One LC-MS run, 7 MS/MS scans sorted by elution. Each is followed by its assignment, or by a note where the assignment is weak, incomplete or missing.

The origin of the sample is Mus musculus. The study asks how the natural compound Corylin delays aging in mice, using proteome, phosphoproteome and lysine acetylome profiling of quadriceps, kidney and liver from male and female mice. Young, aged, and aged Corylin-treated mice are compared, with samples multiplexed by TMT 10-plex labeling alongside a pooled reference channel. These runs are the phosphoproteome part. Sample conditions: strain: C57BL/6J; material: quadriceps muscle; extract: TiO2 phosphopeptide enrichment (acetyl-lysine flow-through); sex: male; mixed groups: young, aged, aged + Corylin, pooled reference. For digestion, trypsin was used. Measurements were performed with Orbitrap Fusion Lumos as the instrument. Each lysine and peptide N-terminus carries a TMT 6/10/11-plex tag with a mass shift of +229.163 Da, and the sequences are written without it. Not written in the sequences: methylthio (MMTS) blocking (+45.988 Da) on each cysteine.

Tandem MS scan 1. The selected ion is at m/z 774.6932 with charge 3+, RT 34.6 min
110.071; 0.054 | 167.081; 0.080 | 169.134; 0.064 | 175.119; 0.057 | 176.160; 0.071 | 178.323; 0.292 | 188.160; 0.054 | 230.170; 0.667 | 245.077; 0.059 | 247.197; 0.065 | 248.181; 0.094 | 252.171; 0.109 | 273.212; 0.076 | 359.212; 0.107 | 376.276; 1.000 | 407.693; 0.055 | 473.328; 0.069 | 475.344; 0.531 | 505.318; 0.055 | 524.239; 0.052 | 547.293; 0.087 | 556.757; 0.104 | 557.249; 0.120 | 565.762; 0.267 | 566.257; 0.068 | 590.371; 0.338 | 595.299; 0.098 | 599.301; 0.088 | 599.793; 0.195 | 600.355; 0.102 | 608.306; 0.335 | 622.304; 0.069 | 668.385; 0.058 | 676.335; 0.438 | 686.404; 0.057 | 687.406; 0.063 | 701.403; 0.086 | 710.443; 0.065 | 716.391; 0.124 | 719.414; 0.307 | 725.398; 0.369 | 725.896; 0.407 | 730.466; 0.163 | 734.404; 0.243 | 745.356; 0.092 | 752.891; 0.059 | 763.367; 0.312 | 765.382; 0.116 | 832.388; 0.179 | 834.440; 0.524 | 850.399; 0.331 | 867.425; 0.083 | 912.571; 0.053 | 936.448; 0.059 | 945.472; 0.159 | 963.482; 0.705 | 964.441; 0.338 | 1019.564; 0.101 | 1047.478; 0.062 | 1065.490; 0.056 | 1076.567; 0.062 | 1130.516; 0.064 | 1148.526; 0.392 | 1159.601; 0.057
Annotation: 376.276 is y1; 475.344 is y2; 590.371 is y3; 719.414 is y4; 834.440 is y5; 963.482 is y6; 1076.567 is y7; 359.212 is b1; 547.293 is b3; 676.335 is b4; 763.367 is b5; 850.399 is b6; 964.441 is b7; 1065.490 is b8; 701.403 is y4-H2O; 945.472 is y6-H2O; 1159.601 is y8-H3PO4; 745.356 is b5-H2O; 832.388 is b6-H2O; 1047.478 is b8-H2O; 1148.526 is b9-H3PO4; 936.448 is a7; 245.077 is internal-ED; 230.170 is whole tag
Assignment: ESTESSNTT[Phospho]IEDEDVK
Assignment confidence: 75%
Could also be: ESTESSNT[Phospho]TIEDEDVK 20%
These differ only in where the modification sits.
Organism: Mus musculus
Precursor neutral mass: 2321.058 Da

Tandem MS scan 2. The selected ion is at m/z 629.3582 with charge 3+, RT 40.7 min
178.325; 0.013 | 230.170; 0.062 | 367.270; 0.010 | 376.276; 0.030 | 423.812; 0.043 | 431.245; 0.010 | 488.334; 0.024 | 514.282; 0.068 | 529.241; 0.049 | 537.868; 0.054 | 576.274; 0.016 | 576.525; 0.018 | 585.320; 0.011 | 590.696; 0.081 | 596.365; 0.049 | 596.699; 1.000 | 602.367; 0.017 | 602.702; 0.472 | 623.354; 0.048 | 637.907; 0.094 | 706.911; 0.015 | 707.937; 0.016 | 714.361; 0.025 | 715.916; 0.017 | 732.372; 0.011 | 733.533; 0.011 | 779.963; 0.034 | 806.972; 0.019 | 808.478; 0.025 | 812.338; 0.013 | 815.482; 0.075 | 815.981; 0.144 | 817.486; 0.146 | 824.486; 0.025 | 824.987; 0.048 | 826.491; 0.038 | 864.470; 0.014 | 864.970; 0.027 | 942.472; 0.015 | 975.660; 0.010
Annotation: 376.276 is y1; 733.533 is y2; 367.270 is y2^2+; 423.812 is y3^2+; 975.660 is y4; 488.334 is y4^2+; 537.868 is y5^2+; 637.907 is y7^2+; 431.245 is b3; 812.338 is b6; 707.937 is y9-H3PO4^2+; 514.282 is b4-H3PO4; 585.320 is b5-H3PO4; 714.361 is b6-H3PO4; 942.472 is b8-H3PO4; 706.911 is b10-H3PO4^2+; 596.699 is precursor-H3PO4^3+; 623.354 is precursor-H2O^3+; 230.170 is whole tag
Assignment: GSGT[Phospho]AEVELKK
Assignment confidence: 98%
Elemental formula: C71[13C]12H144N16[15N]3O27P
Calculated monoisotopic mass: 1885.0530 Da
Intensity explained: 54%
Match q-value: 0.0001
Organism: Mus musculus
Precursor neutral mass: 1885.053 Da
Residues the ladder does not order: G1-G3, A5-E6

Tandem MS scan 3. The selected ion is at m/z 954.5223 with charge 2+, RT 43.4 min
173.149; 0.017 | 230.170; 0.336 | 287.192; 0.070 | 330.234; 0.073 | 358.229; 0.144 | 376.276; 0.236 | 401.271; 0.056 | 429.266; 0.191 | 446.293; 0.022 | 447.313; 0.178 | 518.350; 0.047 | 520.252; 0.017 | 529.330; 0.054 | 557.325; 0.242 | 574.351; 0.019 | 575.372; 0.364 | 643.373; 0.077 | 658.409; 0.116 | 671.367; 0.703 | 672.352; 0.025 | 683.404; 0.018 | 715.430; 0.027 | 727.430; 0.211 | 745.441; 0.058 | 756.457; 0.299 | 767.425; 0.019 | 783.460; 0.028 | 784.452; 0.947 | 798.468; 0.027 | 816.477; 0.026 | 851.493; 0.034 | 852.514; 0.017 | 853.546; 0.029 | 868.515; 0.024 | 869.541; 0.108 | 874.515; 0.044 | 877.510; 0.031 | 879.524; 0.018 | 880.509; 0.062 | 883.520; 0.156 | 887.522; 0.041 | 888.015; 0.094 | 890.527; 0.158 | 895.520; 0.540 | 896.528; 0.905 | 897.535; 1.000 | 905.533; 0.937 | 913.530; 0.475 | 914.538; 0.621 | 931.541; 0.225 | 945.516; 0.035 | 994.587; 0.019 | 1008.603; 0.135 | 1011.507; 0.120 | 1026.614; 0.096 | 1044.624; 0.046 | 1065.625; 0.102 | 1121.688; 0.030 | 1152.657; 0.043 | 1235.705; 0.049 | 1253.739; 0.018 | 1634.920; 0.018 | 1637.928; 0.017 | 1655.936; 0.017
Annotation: 376.276 is y1; 447.313 is y2; 518.350 is y3; 575.372 is y4; 1011.507 is y8; 287.192 is b1; 358.229 is b2; 429.266 is b3; 557.325 is b4; 671.367 is b5; 784.452 is b6; 897.535 is b7; 994.587 is b8; 1065.625 is b9; 1152.657 is b10; 658.409 is y5-H3PO4; 745.441 is y6-H3PO4; 816.477 is y7-H3PO4; 913.530 is y8-H3PO4; 1026.614 is y9-H3PO4; 1253.739 is y11-H3PO4; 767.425 is b6-NH3; 879.524 is b7-H2O; 880.509 is b7-NH3; 1235.705 is b11-H3PO4; 330.234 is a2; 401.271 is a3; 529.330 is a4; 643.373 is a5; 756.457 is a6; 869.541 is a7; 905.533 is precursor-H3PO4^2+; 945.516 is precursor-H2O^2+; 230.170 is whole tag
Assignment: GAAQNIIPAST[Phospho]GAAK
Assignment confidence: 98%
Elemental formula: C74[13C]8H141N20[15N]2O27P
Calculated monoisotopic mass: 1907.0283 Da
Intensity explained: 67%
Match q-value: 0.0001
Precursor neutral mass: 1907.030 Da
Residues the ladder does not order: none

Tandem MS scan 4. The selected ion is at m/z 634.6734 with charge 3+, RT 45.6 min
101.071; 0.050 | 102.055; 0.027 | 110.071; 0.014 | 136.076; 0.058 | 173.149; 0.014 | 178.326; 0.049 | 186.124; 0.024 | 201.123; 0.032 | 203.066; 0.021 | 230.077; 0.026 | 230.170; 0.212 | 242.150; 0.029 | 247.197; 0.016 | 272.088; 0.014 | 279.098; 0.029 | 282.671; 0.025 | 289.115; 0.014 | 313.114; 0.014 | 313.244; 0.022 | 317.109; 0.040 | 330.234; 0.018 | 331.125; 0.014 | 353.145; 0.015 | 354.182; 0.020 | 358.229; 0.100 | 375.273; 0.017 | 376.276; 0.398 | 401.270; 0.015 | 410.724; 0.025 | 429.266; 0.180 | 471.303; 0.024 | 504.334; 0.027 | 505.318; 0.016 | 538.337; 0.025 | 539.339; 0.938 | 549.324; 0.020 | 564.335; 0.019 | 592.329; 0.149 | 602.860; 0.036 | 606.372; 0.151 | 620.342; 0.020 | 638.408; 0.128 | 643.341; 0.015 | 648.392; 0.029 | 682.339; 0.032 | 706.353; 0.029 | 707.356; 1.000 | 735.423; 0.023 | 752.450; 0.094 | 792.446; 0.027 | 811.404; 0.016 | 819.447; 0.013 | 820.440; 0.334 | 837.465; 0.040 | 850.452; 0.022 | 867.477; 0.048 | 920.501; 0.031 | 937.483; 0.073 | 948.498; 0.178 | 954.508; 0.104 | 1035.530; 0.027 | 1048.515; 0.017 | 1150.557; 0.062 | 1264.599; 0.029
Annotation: 376.276 is y1; 539.339 is y2; 638.408 is y3; 752.450 is y4; 867.477 is y5; 954.508 is y6; 358.229 is b1; 429.266 is b2; 592.329 is b3; 707.356 is b4; 820.440 is b5; 948.498 is b6; 1035.530 is b7; 1150.557 is b8; 1264.599 is b9; 735.423 is y4-NH3; 850.452 is y5-NH3; 937.483 is y6-NH3; 330.234 is a1; 401.270 is a2; 564.335 is a3; 792.446 is a5; 920.501 is a6; 203.066 is internal-SD; 230.077 is internal-DN; 242.150 is internal-LQ; 279.098 is internal-YD; 313.114 is internal-QSD-H2O; 317.109 is internal-SDN; 331.125 is internal-QSD; 101.071 is immonium Q; 136.076 is immonium Y; 230.170 is whole tag
Assignment: QAYDLQSDNVYK
Assignment confidence: 99%
Elemental formula: C79[13C]8H134N18[15N]2O27
Calculated monoisotopic mass: 1900.9936 Da
Intensity explained: 84%
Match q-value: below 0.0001
Organism: Mus musculus
Precursor neutral mass: 1900.998 Da
Residues the ladder does not order: none

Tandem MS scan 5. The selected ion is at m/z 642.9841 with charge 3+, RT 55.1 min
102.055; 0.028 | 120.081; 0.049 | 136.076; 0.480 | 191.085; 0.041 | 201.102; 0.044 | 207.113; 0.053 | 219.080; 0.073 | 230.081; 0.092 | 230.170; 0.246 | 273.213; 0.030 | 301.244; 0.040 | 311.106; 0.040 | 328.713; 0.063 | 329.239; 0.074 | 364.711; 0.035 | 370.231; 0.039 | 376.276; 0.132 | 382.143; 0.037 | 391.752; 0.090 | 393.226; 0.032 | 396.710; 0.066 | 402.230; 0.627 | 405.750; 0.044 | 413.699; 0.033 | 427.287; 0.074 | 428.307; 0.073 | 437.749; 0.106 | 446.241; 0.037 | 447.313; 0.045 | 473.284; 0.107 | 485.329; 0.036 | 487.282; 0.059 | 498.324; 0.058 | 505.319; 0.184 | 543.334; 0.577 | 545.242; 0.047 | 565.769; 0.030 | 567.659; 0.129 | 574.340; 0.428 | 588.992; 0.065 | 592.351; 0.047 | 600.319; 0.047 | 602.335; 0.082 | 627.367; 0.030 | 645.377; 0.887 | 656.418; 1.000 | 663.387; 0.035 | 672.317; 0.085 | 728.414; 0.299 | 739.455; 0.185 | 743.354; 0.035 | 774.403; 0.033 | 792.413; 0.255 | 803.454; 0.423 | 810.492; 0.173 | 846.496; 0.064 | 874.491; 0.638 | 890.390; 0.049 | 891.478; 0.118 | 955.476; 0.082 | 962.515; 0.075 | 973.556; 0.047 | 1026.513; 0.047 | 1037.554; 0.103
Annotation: 505.319 is y2; 672.317 is y3; 743.354 is y4; 890.390 is y5; 329.239 is b1; 428.307 is b2; 543.334 is b3; 656.418 is b4; 803.454 is b5; 874.491 is b6; 1037.554 is b7; 574.340 is y3-H3PO4; 645.377 is y4-H3PO4; 792.413 is y5-H3PO4; 396.710 is y5-H3PO4^2+; 955.476 is y6-H3PO4; 1026.513 is y7-H3PO4; 739.455 is b5-CH4SO; 810.492 is b6-CH4SO; 973.556 is b7-CH4SO; 301.244 is a1; 846.496 is a6; 191.085 is internal-M[Oxidation]A-CO; 219.080 is internal-M[Oxidation]A; 311.106 is internal-YM[Oxidation]; 382.143 is internal-M[Oxidation]AY; 102.055 is immonium E; 136.076 is immonium Y; 230.170 is whole tag
Assignment: VVDLM[Oxidation]AYM[Oxidation]AS[Phospho]KE
Assignment confidence: 99%
Elemental formula: C75[13C]8H138N15[15N]2O28PS2
Calculated monoisotopic mass: 1925.9285 Da
Intensity explained: 69%
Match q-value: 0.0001
Precursor neutral mass: 1925.930 Da
Residues the ladder does not order: K11-E12

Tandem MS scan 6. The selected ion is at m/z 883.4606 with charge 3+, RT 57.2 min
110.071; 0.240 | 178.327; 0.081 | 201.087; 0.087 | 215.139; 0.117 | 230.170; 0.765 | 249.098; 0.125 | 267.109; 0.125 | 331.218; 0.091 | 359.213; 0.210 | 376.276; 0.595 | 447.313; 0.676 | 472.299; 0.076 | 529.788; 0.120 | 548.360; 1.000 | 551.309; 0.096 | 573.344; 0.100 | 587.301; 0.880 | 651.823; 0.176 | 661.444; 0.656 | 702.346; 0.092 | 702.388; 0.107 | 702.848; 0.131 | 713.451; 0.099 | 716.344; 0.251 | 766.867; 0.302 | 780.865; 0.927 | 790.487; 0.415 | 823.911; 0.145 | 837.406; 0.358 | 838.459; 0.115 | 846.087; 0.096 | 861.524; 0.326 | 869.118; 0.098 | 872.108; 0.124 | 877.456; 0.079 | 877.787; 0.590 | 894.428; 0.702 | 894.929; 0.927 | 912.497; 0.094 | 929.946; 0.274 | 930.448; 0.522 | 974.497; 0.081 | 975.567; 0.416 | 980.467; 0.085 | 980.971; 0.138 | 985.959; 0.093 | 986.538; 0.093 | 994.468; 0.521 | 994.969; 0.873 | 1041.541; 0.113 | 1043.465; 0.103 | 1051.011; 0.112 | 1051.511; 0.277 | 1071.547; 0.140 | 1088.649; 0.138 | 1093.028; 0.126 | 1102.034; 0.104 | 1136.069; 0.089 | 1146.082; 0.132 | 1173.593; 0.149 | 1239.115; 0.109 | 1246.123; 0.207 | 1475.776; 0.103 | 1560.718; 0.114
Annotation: 376.276 is y1; 447.313 is y2; 548.360 is y3; 661.444 is y4; 790.487 is y5; 861.524 is y6; 975.567 is y7; 1088.649 is y8; 1475.776 is y11; 359.213 is b1; 472.299 is b2; 573.344 is b3; 702.388 is b4; 529.788 is b7^2+; 1173.593 is b8; 587.301 is b8^2+; 651.823 is b9^2+; 716.344 is b10^2+; 1560.718 is b11; 780.865 is b11^2+; 837.406 is b12^2+; 894.428 is b13^2+; 929.946 is b14^2+; 994.468 is b15^2+; 1051.011 is b16^2+; 912.497 is b6-NH3; 1041.541 is b7-NH3; 985.959 is b15-NH3^2+; 1093.028 is b17-NH3^2+; 331.218 is a1; 877.456 is precursor-H2O^3+; 877.787 is precursor-NH3^3+; 201.087 is internal-AE; 215.139 is internal-LT; 230.170 is whole tag; 894.929 is b13^2+ isotope; 930.448 is b14^2+ isotope; 994.969 is b15^2+ isotope; 1051.511 is b16^2+ isotope
Assignment: ELTERAEDEEEINAELTAK
Assignment confidence: 99%
Elemental formula: C106[13C]8H188N26[15N]2O43
Calculated monoisotopic mass: 2647.3594 Da
Intensity explained: 82%
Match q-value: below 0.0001
Organism: Mus musculus
Precursor neutral mass: 2647.360 Da
Residues the ladder does not order: R5-E7

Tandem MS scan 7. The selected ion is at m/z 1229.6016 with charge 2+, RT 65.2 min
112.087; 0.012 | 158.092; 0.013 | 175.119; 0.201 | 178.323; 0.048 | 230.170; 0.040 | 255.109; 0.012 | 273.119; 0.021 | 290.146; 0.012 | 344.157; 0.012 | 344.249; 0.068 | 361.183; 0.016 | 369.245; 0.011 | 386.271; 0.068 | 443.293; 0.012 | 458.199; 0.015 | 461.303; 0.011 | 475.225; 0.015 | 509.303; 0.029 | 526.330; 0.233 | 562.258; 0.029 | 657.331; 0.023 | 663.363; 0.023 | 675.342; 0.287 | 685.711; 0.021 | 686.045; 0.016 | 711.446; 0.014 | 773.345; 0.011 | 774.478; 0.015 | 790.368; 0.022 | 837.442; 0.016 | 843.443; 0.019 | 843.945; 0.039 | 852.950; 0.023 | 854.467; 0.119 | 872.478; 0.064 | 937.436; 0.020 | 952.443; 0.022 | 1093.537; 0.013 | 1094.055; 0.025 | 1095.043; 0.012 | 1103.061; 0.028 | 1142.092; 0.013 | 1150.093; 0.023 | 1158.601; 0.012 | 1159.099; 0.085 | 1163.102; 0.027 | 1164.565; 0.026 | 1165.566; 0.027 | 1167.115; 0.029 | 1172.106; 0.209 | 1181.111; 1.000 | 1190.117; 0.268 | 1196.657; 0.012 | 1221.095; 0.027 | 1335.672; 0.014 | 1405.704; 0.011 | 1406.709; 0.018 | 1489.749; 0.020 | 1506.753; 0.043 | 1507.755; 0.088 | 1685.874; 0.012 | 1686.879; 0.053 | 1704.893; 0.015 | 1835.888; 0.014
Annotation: 175.119 is y1; 290.146 is y2; 361.183 is y3; 475.225 is y4; 562.258 is y5; 675.342 is y6; 790.368 is y7; 937.436 is y8; 1164.565 is y11; 1405.704 is y14; 1506.753 is y15; 386.271 is b1; 443.293 is b2; 952.443 is b7; 158.092 is y1-NH3; 273.119 is y2-NH3; 344.157 is y3-NH3; 458.199 is y4-NH3; 657.331 is y6-H2O; 773.345 is y7-NH3; 526.330 is b3-H3PO4; 854.467 is b7-H3PO4; 1196.657 is b11-H3PO4; 1685.874 is b16-H3PO4; 843.443 is b16-H3PO4^2+; 1221.095 is precursor-NH3^2+; 112.087 is immonium R-NH3; 230.170 is whole tag; 1165.566 is y11 isotope; 1406.709 is y14 isotope
Assignment: RGT[Phospho]GGVDTAAVGAVFDISNADR
Assignment confidence: 99%
Elemental formula: C97[13C]4H166N30[15N]O38P
Calculated monoisotopic mass: 2457.1852 Da
Intensity explained: 37%
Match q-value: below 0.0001
Organism: Mus musculus
Precursor neutral mass: 2457.189 Da
Residues the ladder does not order: T3-D7, A9-V11, G12-V14